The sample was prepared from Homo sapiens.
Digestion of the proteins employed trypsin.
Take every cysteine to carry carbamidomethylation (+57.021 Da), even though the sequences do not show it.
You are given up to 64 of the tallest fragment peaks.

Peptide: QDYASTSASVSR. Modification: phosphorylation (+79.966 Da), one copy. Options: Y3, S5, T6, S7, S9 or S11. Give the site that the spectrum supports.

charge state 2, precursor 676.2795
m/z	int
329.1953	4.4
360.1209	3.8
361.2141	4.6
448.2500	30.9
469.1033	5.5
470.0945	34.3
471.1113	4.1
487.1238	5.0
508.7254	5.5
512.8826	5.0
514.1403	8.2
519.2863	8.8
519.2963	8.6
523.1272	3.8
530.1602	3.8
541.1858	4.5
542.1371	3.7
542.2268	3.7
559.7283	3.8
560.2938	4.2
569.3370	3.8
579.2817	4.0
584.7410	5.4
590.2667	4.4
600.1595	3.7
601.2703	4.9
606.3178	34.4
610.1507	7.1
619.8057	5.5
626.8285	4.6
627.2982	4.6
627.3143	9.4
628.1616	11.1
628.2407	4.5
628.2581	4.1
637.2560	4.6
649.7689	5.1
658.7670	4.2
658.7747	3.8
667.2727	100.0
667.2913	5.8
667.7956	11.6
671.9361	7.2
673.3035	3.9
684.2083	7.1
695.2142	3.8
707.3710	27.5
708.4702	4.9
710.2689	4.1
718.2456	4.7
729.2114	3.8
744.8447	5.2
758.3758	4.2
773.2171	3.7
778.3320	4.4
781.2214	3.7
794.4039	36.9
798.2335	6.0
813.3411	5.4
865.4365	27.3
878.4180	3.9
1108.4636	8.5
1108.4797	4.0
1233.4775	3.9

site: Y3 | peptide: QDY(+79.97)ASTSASVSR. The modification must be on Y3, not on S5, to fit b3+ at 487.1238, y8+ at 794.4039 and y9+ at 865.4365. A fit to y7+ at 707.3710, y8+ at 794.4039 and y9+ at 865.4365 is obtained with Y3 and not with T6. Fits Y3, not S7: y6+ at 606.3178, y7+ at 707.3710 and y8+ at 794.4039.

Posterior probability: 0.99
Annotated peaks:
361.21: y3+
448.25: y4+
519.29: y5+
606.32: y6+
707.37: y7+
794.40: y8+
865.44: y9+
1108.46: y10+
487.12: b3+
469.10: b3-H2O+
470.09: b3-NH3+
628.16: b5-NH3+
729.21: b6-NH3+
627.30: p-H3PO4++
667.27: p-H2O++